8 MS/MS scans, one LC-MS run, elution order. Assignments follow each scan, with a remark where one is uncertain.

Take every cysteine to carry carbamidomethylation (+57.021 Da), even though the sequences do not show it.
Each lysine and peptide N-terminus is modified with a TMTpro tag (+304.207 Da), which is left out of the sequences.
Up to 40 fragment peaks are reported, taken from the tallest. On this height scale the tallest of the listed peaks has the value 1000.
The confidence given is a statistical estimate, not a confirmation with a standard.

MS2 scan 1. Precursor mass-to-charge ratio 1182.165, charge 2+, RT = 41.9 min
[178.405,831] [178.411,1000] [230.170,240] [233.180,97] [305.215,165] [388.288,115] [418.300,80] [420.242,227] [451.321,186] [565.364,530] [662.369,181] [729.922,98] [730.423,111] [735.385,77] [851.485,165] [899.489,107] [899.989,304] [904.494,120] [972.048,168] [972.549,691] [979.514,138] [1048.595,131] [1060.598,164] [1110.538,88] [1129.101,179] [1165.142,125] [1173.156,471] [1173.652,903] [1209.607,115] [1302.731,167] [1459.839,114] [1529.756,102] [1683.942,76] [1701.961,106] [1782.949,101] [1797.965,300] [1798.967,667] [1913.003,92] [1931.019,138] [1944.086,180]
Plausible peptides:
1. DLEIERPILGQNDNK selected as M+1, 99%
Calculated monoisotopic mass: 2361.3149 Da | Explained intensity: 59% | Taxon: Homo sapiens
Peak assignments:
[178.405,831] [?] [178.411,1000] [?] [230.170,240] [?] [233.180,97] [?] [305.215,165] [tag ion] [388.288,115] [?] [418.300,80] [?] [420.242,227] [b(1)] [451.321,186] [y(1)] [565.364,530] [y(2)] [662.369,181] [b(3)] [729.922,98] [y(10)(2+)] [730.423,111] [y(10)(2+) M+1] [735.385,77] [?] [851.485,165] [?] [899.489,107] [b(13)(2+)] [899.989,304] [b(13)(2+) M+1] [904.494,120] [b(5)] [972.048,168] [y(14)(2+)] [972.549,691] [y(14)(2+) M+1] [979.514,138] [y(6)] [1048.595,131] [?] [1060.598,164] [b(6)] [1110.538,88] [?] [1129.101,179] [?] [1165.142,125] [?] [1173.156,471] [parent-NH3(2+)] [1173.652,903] [parent-NH3(2+) M+1] [1209.607,115] [?] [1302.731,167] [y(9)] [1459.839,114] [?] [1529.756,102] [?] [1683.942,76] [y(12)-NH3] [1701.961,106] [?] [1782.949,101] [?] [1797.965,300] [b(13)] [1798.967,667] [b(13) M+1] [1913.003,92] [?] [1931.019,138] [?] [1944.086,180] [?]

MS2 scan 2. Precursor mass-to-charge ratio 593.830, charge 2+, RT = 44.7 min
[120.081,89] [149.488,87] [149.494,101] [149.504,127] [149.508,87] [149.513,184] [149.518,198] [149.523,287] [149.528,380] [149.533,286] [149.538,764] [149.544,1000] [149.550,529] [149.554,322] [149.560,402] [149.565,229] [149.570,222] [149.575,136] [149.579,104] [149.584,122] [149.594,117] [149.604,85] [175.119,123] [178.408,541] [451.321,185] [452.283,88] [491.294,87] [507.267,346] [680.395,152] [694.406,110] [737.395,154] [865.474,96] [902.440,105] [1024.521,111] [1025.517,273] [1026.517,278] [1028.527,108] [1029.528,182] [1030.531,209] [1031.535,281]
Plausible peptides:
1. FLDNAFR, 65%
Peak assignments:
[120.081,89] [immonium F] [149.488,87] [?] [149.494,101] [?] [149.504,127] [?] [149.508,87] [?] [149.513,184] [?] [149.518,198] [?] [149.523,287] [?] [149.528,380] [?] [149.533,286] [?] [149.538,764] [?] [149.544,1000] [?] [149.550,529] [?] [149.554,322] [?] [149.560,402] [?] [149.565,229] [?] [149.570,222] [?] [149.575,136] [?] [149.579,104] [?] [149.584,122] [?] [149.594,117] [?] [149.604,85] [?] [175.119,123] [y(1)] [178.408,541] [?] [451.321,185] [?] [452.283,88] [b(1)] [491.294,87] [?] [507.267,346] [y(4)] [680.395,152] [b(3)] [694.406,110] [?] [737.395,154] [?] [865.474,96] [b(5)] [902.440,105] [?] [1024.521,111] [?] [1025.517,273] [?] [1026.517,278] [?] [1028.527,108] [?] [1029.528,182] [?] [1030.531,209] [?] [1031.535,281] [?]

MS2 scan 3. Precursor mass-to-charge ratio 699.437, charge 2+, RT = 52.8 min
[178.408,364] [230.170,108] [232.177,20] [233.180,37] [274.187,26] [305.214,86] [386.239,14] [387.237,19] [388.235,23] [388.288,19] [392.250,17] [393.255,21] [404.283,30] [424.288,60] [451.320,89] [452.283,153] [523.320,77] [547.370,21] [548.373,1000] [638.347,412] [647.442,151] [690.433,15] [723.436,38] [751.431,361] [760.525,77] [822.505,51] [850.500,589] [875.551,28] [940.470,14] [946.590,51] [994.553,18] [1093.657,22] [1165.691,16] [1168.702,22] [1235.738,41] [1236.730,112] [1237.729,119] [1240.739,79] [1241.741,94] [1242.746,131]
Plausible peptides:
1. FADIVPK, 99%
Calculated monoisotopic mass: 1396.8575 Da | Explained intensity: 70% | Taxon: Homo sapiens | Peptide ends: one end was not made by the enzyme
Peak assignments:
[178.408,364] [?] [230.170,108] [?] [232.177,20] [?] [233.180,37] [?] [274.187,26] [?] [305.214,86] [tag ion] [386.239,14] [?] [387.237,19] [?] [388.235,23] [?] [388.288,19] [?] [392.250,17] [?] [393.255,21] [?] [404.283,30] [?] [424.288,60] [a(1)] [451.320,89] [y(1)] [452.283,153] [b(1)] [523.320,77] [b(2)] [547.370,21] [?] [548.373,1000] [y(2)] [638.347,412] [b(3)] [647.442,151] [y(3)] [690.433,15] [parent-H2O(2+)] [723.436,38] [a(4)] [751.431,361] [b(4)] [760.525,77] [y(4)] [822.505,51] [a(5)] [850.500,589] [b(5)] [875.551,28] [y(5)] [940.470,14] [?] [946.590,51] [y(6)] [994.553,18] [?] [1093.657,22] [?] [1165.691,16] [?] [1168.702,22] [?] [1235.738,41] [?] [1236.730,112] [?] [1237.729,119] [?] [1240.739,79] [?] [1241.741,94] [?] [1242.746,131] [?]

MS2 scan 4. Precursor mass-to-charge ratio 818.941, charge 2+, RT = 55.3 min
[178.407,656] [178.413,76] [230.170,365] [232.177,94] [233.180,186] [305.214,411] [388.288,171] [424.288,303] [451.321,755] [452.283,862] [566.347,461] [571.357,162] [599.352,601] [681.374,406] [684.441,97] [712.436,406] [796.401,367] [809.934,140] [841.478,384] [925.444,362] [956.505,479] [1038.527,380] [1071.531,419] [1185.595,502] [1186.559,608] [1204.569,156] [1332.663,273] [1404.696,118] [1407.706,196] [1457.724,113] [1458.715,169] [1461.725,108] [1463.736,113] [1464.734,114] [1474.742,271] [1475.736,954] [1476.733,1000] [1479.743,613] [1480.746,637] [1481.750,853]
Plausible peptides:
1. FFLEDDDK, 99%
Calculated monoisotopic mass: 1635.8641 Da | Explained intensity: 53% | Taxon: Homo sapiens | Peptide ends: one end was not made by the enzyme
Peak assignments:
[178.407,656] [?] [178.413,76] [?] [230.170,365] [?] [232.177,94] [?] [233.180,186] [?] [305.214,411] [tag ion] [388.288,171] [?] [424.288,303] [a(1)] [451.321,755] [y(1)] [452.283,862] [b(1)] [566.347,461] [y(2)] [571.357,162] [a(2)] [599.352,601] [b(2)] [681.374,406] [y(3)] [684.441,97] [a(3)] [712.436,406] [b(3)] [796.401,367] [y(4)] [809.934,140] [parent-H2O(2+)] [841.478,384] [b(4)] [925.444,362] [y(5)] [956.505,479] [b(5)] [1038.527,380] [y(6)] [1071.531,419] [b(6)] [1185.595,502] [y(7)] [1186.559,608] [b(7)] [1204.569,156] [?] [1332.663,273] [?] [1404.696,118] [?] [1407.706,196] [?] [1457.724,113] [?] [1458.715,169] [?] [1461.725,108] [?] [1463.736,113] [?] [1464.734,114] [?] [1474.742,271] [?] [1475.736,954] [?] [1476.733,1000] [?] [1479.743,613] [?] [1480.746,637] [?] [1481.750,853] [?]

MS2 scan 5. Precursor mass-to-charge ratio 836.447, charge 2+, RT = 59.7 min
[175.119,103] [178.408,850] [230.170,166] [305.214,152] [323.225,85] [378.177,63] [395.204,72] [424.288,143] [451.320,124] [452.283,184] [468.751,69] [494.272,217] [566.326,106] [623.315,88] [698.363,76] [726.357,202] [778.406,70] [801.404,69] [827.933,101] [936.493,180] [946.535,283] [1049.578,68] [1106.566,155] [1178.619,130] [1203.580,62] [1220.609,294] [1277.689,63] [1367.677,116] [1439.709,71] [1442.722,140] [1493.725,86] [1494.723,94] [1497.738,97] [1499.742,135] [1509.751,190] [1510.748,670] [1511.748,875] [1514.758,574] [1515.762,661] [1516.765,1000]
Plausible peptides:
1. FNCPIIEVYGR, 99%
Calculated monoisotopic mass: 1670.8775 Da | Explained intensity: 31% | Taxon: Homo sapiens | Peptide ends: one end was not made by the enzyme
Peak assignments:
[175.119,103] [y(1)] [178.408,850] [?] [230.170,166] [?] [305.214,152] [tag ion] [323.225,85] [?] [378.177,63] [y(3)-NH3] [395.204,72] [y(3)] [424.288,143] [a(1)] [451.320,124] [?] [452.283,184] [b(1)] [468.751,69] [?] [494.272,217] [y(4)] [566.326,106] [b(2)] [623.315,88] [y(5)] [698.363,76] [a(3)] [726.357,202] [b(3)] [778.406,70] [?] [801.404,69] [?] [827.933,101] [parent-NH3(2+)] [936.493,180] [b(5)] [946.535,283] [y(8)] [1049.578,68] [b(6)] [1106.566,155] [y(9)] [1178.619,130] [b(7)] [1203.580,62] [y(10)-NH3] [1220.609,294] [y(10)] [1277.689,63] [b(8)] [1367.677,116] [?] [1439.709,71] [?] [1442.722,140] [?] [1493.725,86] [?] [1494.723,94] [?] [1497.738,97] [?] [1499.742,135] [?] [1509.751,190] [?] [1510.748,670] [?] [1511.748,875] [?] [1514.758,574] [?] [1515.762,661] [?] [1516.765,1000] [?]

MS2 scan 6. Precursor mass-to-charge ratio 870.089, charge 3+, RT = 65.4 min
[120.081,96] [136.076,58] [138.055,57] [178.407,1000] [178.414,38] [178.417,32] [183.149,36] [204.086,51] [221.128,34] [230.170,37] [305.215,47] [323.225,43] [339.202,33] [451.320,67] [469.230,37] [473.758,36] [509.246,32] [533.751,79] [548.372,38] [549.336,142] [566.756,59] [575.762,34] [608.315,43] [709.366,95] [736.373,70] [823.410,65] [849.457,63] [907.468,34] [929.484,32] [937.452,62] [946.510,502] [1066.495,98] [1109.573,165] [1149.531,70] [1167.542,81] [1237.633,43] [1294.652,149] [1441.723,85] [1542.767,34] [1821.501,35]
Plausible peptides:
1. PFCNNETFGQYPLQVNGYR, 99%
Calculated monoisotopic mass: 2607.2501 Da | Explained intensity: 55% | Taxon: Homo sapiens
Peak assignments:
[120.081,96] [immonium F] [136.076,58] [immonium Y] [138.055,57] [?] [178.407,1000] [?] [178.414,38] [?] [178.417,32] [?] [183.149,36] [?] [204.086,51] [?] [221.128,34] [?] [230.170,37] [?] [305.215,47] [tag ion] [323.225,43] [?] [339.202,33] [internal PLQ] [451.320,67] [?] [469.230,37] [?] [473.758,36] [y(8)(2+)] [509.246,32] [y(4)] [533.751,79] [?] [548.372,38] [?] [549.336,142] [b(2)] [566.756,59] [?] [575.762,34] [?] [608.315,43] [y(5)] [709.366,95] [b(3)] [736.373,70] [y(6)] [823.410,65] [b(4)] [849.457,63] [y(7)] [907.468,34] [?] [929.484,32] [y(8)-NH3] [937.452,62] [b(5)] [946.510,502] [y(8)] [1066.495,98] [b(6)] [1109.573,165] [y(9)] [1149.531,70] [b(7)-H2O] [1167.542,81] [b(7)] [1237.633,43] [y(10)] [1294.652,149] [y(11)] [1441.723,85] [y(12)] [1542.767,34] [y(13)] [1821.501,35] [?]

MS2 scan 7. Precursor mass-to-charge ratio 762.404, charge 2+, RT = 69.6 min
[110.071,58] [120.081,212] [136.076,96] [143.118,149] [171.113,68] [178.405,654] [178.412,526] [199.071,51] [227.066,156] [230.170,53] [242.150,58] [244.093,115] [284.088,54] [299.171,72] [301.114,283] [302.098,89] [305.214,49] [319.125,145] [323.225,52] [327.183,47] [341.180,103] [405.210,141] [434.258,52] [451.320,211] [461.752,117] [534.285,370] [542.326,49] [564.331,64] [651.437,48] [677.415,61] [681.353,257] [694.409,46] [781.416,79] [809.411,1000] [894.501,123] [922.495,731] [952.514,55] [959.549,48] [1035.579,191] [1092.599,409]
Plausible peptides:
1. NDFQLIGIQDG, 99%
Calculated monoisotopic mass: 1522.7952 Da | Explained intensity: 62% | Peptide ends: one end was not made by the enzyme
Peak assignments:
[110.071,58] [?] [120.081,212] [immonium F] [136.076,96] [?] [143.118,149] [internal IG-CO] [171.113,68] [internal IG] [178.405,654] [?] [178.412,526] [?] [199.071,51] [?] [227.066,156] [?] [230.170,53] [?] [242.150,58] [internal QL] [244.093,115] [internal QD] [284.088,54] [?] [299.171,72] [internal GIQ] [301.114,283] [y(3)-H2O] [302.098,89] [y(3)-NH3] [305.214,49] [tag ion] [319.125,145] [y(3)] [323.225,52] [?] [327.183,47] [?] [341.180,103] [?] [405.210,141] [?] [434.258,52] [?] [451.320,211] [?] [461.752,117] [?] [534.285,370] [b(2)] [542.326,49] [?] [564.331,64] [?] [651.437,48] [?] [677.415,61] [?] [681.353,257] [b(3)] [694.409,46] [?] [781.416,79] [a(4)] [809.411,1000] [b(4)] [894.501,123] [a(5)] [922.495,731] [b(5)] [952.514,55] [?] [959.549,48] [?] [1035.579,191] [b(6)] [1092.599,409] [b(7)]

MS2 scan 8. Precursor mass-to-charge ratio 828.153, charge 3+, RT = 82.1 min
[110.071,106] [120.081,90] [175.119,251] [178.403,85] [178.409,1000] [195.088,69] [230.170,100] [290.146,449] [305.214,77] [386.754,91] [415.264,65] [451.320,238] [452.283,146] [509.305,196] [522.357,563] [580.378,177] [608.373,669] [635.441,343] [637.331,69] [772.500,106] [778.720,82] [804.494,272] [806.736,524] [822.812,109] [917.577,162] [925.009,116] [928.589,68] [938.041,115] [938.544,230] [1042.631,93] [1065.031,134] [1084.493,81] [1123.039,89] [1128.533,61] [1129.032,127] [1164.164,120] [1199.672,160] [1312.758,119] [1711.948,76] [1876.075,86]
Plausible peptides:
1. FGVPVIAD(-h2o)GGIQNVGHIAK, 85%
Calculated monoisotopic mass: 2481.4353 Da | Explained intensity: 54% | Taxon: Homo sapiens
Peak assignments:
[110.071,106] [immonium H] [120.081,90] [immonium F] [175.119,251] [?] [178.403,85] [?] [178.409,1000] [?] [195.088,69] [internal GH] [230.170,100] [?] [290.146,449] [?] [305.214,77] [tag ion] [386.754,91] [y(4)(2+)] [415.264,65] [y(5)(2+)] [451.320,238] [y(1)] [452.283,146] [b(1)] [509.305,196] [b(2)] [522.357,563] [y(2)] [580.378,177] [a(3)] [608.373,669] [b(3)] [635.441,343] [y(3)] [637.331,69] [?] [772.500,106] [y(4)] [778.720,82] [?] [804.494,272] [b(5)] [806.736,524] [?] [822.812,109] [?] [917.577,162] [b(6)] [925.009,116] [?] [928.589,68] [y(6)] [938.041,115] [y(16)(2+)] [938.544,230] [y(16)(2+) M+1] [1042.631,93] [y(7)] [1065.031,134] [?] [1084.493,81] [?] [1123.039,89] [?] [1128.533,61] [?] [1129.032,127] [?] [1164.164,120] [?] [1199.672,160] [b(10)] [1312.758,119] [b(11)] [1711.948,76] [?] [1876.075,86] [?]

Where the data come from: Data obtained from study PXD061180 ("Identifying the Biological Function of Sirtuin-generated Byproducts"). Sample origin: Homo sapiens. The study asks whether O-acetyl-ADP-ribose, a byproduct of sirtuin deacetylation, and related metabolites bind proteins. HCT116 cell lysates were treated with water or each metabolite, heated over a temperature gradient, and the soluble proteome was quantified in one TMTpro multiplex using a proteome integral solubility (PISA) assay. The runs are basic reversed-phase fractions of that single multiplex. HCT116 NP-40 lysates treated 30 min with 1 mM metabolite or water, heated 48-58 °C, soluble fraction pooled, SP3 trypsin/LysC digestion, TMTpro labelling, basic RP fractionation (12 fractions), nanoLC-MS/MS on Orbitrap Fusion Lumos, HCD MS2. Proteins were proteolysed with trypsin. Acquired on Orbitrap Fusion Lumos with HCD.